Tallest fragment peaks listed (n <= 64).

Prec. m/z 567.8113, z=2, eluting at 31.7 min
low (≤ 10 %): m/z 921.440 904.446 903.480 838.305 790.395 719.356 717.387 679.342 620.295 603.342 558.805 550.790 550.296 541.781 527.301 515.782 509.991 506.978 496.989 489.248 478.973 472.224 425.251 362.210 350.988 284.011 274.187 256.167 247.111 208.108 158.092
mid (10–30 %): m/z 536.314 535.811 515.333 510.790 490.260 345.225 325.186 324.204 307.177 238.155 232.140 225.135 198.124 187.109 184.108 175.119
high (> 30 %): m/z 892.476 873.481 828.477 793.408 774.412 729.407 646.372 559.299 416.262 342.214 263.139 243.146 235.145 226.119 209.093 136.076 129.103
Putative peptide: NKVM[+15.9949]MVALGR - 99%
Mods: oxidation on M4
Calculated monoisotopic mass: 1133.6049 Da
Error: +2.8 ppm
Bond coverage: 9 of 9
Species: Homo sapiens
Observed mass: 1133.608 Da
Annotated peaks: 158.092 y1-NH3; 175.119 y1; 225.135 b2-H2O; 226.119 b2-NH3; 232.140 y2; 243.146 b2; 247.111 int(VM[+15.9949]); 324.204 b3-H2O; 325.186 b3-NH3; 342.214 b3; 345.225 y3; 416.262 y4; 425.251 b4-CH4SO; 472.224 b4-NH3; 489.248 b4; 510.790 y9^2; 515.333 y5; 535.811 p-CH4SO^2; 536.314 p-CH4SO^2 isotope; 558.805 p-H2O^2; 559.299 p-NH3^2; 620.295 b5; 646.372 y6; 719.356 b6; 729.407 y7-CH4SO; 790.395 b7; 793.408 y7; 828.477 y8-CH4SO; 892.476 y8; 903.480 b8

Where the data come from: The analysed material came from Homo sapiens. Enzymatic digestion was performed using trypsin. Fragment ions were generated by HCD.